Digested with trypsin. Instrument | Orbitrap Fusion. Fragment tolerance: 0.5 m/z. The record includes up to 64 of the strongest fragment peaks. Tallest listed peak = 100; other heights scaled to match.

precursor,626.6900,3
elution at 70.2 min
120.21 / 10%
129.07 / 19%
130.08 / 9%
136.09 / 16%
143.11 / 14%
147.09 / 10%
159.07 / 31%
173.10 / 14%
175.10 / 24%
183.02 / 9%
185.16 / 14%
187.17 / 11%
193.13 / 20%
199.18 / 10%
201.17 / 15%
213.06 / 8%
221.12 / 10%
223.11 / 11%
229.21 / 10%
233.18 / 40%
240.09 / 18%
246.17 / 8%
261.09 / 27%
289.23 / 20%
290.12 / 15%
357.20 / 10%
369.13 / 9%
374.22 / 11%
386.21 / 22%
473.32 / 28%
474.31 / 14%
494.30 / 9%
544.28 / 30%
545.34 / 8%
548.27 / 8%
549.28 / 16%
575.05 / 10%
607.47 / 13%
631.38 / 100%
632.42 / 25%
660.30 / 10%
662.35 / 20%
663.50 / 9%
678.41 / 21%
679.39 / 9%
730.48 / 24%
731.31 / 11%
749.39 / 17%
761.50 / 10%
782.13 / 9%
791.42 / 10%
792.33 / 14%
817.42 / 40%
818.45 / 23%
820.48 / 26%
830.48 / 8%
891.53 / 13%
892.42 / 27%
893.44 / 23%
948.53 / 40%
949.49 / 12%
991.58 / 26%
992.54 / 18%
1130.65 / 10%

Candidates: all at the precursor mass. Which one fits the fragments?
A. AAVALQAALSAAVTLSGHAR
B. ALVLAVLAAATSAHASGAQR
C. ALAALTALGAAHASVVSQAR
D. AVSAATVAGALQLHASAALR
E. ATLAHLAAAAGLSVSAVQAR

Option E. Matching b and y ions: 5 for A, 5 for B, 9 for C, 1 for D and 21 for E.

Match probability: 99%
Fragment matches: 173.10 (b2); 175.10 (y1); 246.17 (y2); 357.20 (b4); 374.22 (y3); 473.32 (y4); 494.30 (b5 or y10^2); 544.28 (y5); 545.34 (y5 13C); 575.05 (b13^2); 607.47 (b6); 631.38 (y6); 632.42 (y6 13C); 678.41 (b7); 679.39 (b7 13C); 730.48 (y7); 731.31 (y7 13C); 749.39 (b8); 761.50 (y16^2); 817.42 (y8); 818.45 (y8 13C); 820.48 (b9); 891.53 (b10); 948.53 (b11); 949.49 (b11 13C); 1130.65 (b13-18)